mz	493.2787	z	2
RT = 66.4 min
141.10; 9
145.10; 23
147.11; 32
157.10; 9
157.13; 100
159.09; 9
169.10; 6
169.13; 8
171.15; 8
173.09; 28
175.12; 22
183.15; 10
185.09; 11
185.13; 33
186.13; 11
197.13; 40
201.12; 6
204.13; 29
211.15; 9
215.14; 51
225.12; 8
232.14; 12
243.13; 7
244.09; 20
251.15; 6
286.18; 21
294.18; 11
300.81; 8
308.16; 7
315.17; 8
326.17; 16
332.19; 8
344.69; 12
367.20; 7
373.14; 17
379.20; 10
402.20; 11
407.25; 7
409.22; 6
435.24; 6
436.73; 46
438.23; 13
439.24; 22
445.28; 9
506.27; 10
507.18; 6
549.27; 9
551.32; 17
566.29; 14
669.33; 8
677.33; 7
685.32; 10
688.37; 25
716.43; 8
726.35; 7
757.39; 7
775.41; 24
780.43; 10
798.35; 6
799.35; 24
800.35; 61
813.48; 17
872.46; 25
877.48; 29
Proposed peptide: IPSHLAYGK
Estimated confidence: confident, 99%
PTMs: none; Molecular formula: C46H72N12O12; Precursor mass error: +3.6 ppm; Matched intensity: 28%; Protein's organism: Rattus norvegicus; Measured neutral mass: 984.543 Da; Residues the ladder does not order: none
Fragment annotation: 147.11 [y1]; 183.15 [a2]; 204.13 [y2]; 211.15 [b2]; 344.69 [y6 2+]; 367.20 [y3]; 379.20 [y7-H2O 2+]; 409.22 [internal SHLA]; 435.24 [b4]; 436.73 [y8 2+]; 438.23 [y4]; 506.27 [internal PSHLA]; 551.32 [y5]; 669.33 [internal PSHLAY]; 688.37 [y6]; 757.39 [y7-H2O]; 775.41 [y7]; 872.46 [y8]

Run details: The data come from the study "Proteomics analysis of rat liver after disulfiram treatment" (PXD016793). Taxonomy: Rattus norvegicus. Sample conditions: strain: Sprague-Dawley; material: liver; treatment: disulfiram; dose: 100 mg/kg body weight; medium: standard diet; time: 12 weeks. Protease for the digest: trypsin. Instrument: Q Exactive, HCD.